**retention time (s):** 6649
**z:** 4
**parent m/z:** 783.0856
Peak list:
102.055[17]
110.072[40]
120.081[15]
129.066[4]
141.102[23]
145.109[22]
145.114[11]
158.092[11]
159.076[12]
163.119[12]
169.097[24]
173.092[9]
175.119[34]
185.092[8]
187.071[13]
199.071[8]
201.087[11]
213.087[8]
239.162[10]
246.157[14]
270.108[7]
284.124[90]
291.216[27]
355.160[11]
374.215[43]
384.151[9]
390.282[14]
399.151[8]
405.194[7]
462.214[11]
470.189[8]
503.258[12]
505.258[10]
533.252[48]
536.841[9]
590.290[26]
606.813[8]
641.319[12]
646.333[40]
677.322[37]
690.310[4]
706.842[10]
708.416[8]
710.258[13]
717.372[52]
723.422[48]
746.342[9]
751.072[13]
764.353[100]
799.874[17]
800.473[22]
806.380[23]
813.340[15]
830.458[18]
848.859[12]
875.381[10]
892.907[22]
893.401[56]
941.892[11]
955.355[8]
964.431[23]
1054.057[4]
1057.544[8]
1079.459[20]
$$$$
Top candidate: (itraq4)-MEGAIAISS(ph)AHSMDAADPADAESSSEGAAR 35%; else (itraq4)-MEGAIAIS(ph)SAHSMDAADPADAESSSEGAAR 35%; else (itraq4)-MEGAIAISSAHS(ph)MDAADPADAESSSEGAAR 25%
Protein match: Plasma membrane ascorbate-dependent reductase CYBRD1 (Cybrd1, Q925G2); Position in protein: 246-275; Organism: Mus musculus; Measured neutral mass: 3128.313 Da
Peak identities, assuming the first: [(102.055, "Imm-E"), (110.072, "Imm-H"), (129.066, "GA internal"), (141.102, "PA-CO internal"), (145.109, "whole tag"), (158.092, "y1-NH3"), (159.076, "EG-CO internal"), (169.097, "PA internal"), (173.092, "AE-CO internal"), (175.119, "y1"), (185.092, "DP-CO internal"), (187.071, "EG internal"), (201.087, "AE internal"), (213.087, "DP internal"), (246.157, "y2"), (284.124, "ADP internal"), (355.160, "AADP internal"), (374.215, "y4"), (399.151, "DPAD internal"), (405.194, "b2"), (462.214, "b3"), (503.258, "y5"), (505.258, "a4"), (533.252, "b4"), (590.290, "y6"), (641.319, "b12-H3PO4++"), (646.333, "b5"), (677.322, "y7"), (690.310, "b12++"), (706.842, "b13-H3PO4++"), (717.372, "b6"), (746.342, "y8-H2O"), (764.353, "y8"), (799.874, "b15-H3PO4++"), (813.340, "b14++"), (830.458, "b7"), (848.859, "b15++"), (875.381, "y9-H2O"), (892.907, "b17-H3PO4++"), (893.401, "y9"), (941.892, "b17++"), (964.431, "y10"), (1057.544, "b10-H3PO4"), (1079.459, "y11")]

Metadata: Sample species: Mus musculus. Conditions of this sample: material: primary astrocytes; extract: singly phosphorylated peptides; fraction: 2. Protein digestion was performed with trypsin. The spectra were recorded on Q Exactive.